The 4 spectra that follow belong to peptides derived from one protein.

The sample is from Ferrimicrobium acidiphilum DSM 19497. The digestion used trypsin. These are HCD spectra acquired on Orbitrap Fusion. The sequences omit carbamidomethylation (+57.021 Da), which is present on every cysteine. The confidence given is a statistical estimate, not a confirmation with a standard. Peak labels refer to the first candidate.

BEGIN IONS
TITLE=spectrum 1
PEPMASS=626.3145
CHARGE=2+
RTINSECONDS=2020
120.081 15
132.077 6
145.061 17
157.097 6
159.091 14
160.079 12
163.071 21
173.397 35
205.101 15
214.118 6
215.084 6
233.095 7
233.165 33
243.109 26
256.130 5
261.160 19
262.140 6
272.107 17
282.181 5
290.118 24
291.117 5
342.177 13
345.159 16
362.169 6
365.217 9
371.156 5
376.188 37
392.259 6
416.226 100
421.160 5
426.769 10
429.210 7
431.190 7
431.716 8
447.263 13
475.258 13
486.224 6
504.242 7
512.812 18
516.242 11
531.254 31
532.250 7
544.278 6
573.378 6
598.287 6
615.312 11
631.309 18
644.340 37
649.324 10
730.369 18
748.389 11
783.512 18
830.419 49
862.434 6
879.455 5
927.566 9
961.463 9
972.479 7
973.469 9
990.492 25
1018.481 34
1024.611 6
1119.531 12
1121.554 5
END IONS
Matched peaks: {"y2": 163.071, "y3": 262.140, "y5": 504.242, "b2": 261.160, "b3": 376.188, "b4": 475.258, "b6": 649.324, "b7": 748.389, "b8": 862.434, "b9": 990.492, "y2-18": 145.061, "b5-18": 544.278, "b6-18": 631.309, "b9-18": 972.479, "b9-17": 973.469, "a2": 233.165, "a4": 447.263, "VNQ internal": 342.177, "FDV internal": 362.169, "SVNQ internal": 429.210, "imm. F": 120.081}
Top hit: IFDVSSVNQVGS
Assignment confidence: firm

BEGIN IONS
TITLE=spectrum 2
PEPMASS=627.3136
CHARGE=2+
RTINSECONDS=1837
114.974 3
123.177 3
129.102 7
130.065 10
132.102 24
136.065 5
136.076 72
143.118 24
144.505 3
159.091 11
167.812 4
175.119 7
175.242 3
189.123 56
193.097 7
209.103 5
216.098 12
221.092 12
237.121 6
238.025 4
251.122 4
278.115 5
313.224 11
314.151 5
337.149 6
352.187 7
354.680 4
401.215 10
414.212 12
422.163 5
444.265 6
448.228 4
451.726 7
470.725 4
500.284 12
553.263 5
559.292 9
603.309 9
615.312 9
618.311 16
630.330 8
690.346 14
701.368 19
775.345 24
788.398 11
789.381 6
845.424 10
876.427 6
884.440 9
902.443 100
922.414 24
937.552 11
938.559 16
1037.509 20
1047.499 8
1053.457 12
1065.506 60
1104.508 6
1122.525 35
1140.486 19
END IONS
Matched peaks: {"y1": 132.102, "y2": 189.123, "y3": 352.187, "y6": 553.263, "b3": 313.224, "b4": 444.265, "b5": 559.292, "b6": 630.330, "b7": 701.368, "b8": 788.398, "b9": 845.424, "b10": 902.443, "b10^2": 451.726, "b11": 1065.506, "b12": 1122.525, "b9-18^2": 414.212, "b10-18": 884.440, "b11-18": 1047.499, "b12-18": 1104.508, "a11": 1037.509, "precursor-18^2": 618.311, "GY-28 internal": 193.097, "ASG internal": 216.098, "GY internal": 221.092, "GGY internal": 278.115, "imm. Y": 136.076}
Top hit: KAIMDAASGGYGL
Assignment confidence: firm

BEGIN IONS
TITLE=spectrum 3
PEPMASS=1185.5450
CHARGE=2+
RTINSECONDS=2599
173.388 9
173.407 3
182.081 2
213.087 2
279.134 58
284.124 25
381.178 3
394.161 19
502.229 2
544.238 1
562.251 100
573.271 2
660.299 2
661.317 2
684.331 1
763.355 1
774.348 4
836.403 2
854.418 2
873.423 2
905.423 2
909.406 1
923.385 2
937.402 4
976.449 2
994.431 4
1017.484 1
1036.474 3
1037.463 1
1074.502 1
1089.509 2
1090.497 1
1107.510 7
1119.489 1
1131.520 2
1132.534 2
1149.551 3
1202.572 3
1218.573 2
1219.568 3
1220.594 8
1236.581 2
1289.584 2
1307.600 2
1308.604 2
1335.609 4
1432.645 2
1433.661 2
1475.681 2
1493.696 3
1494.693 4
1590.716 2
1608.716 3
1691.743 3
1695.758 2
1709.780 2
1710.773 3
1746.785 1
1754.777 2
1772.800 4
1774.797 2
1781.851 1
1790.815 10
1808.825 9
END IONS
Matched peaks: {"y1": 182.081, "y2": 279.134, "y3": 394.161, "y5": 562.251, "y6": 661.317, "y14": 1433.661, "y17": 1710.773, "b5": 502.229, "b6": 573.271, "b7": 660.299, "b9": 774.348, "b10": 937.402, "b11": 994.431, "b12": 1107.510, "b13": 1220.594, "b14": 1335.609, "b16": 1493.696, "b17": 1608.716, "b18": 1709.780, "b19": 1808.825, "y5-18": 544.238, "b12-18": 1089.509, "b13-18": 1202.572, "b16-18": 1475.681, "b17-18": 1590.716, "b18-18": 1691.743, "b19-18": 1790.815, "a10": 909.406, "DP internal": 213.087, "PAD internal": 284.124, "PADP internal": 381.178, "b16 isotope": 1494.693}
Top hit: AIMDAASGGYGLIDGTDTVPADPY
Assignment confidence: firm

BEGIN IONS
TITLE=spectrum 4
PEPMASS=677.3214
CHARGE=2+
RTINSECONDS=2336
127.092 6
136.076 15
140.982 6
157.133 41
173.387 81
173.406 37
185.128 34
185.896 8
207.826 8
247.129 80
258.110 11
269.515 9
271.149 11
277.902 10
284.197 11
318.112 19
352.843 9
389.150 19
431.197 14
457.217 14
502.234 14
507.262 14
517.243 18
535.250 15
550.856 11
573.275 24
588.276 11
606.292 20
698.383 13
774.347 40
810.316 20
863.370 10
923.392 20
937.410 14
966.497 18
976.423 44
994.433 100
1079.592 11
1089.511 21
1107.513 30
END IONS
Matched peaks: {"y2": 247.129, "b2": 185.128, "b4": 431.197, "b5": 502.234, "b6": 573.275, "b9": 774.347, "b10": 937.410, "b11": 994.433, "b12": 1107.513, "b11-18": 976.423, "b12-18": 1089.511, "a2": 157.133, "DAA internal": 258.110, "GLI internal": 284.197, "MDA internal": 318.112, "MDAA internal": 389.150, "imm. Y": 136.076}
Top hit: AIMDAASGGYGLID
Assignment confidence: firm

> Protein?
Heme-binding protein A (hbpA, A0A0D8FTQ9).

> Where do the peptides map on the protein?
IFDVSSVNQVGS (145-156), KAIMDAASGGYGL (309-321), AIMDAASGGYGLID (310-323), AIMDAASGGYGLIDGTDTVPADPY (310-333).

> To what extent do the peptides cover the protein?
They cover 37 of 525 residues (7%).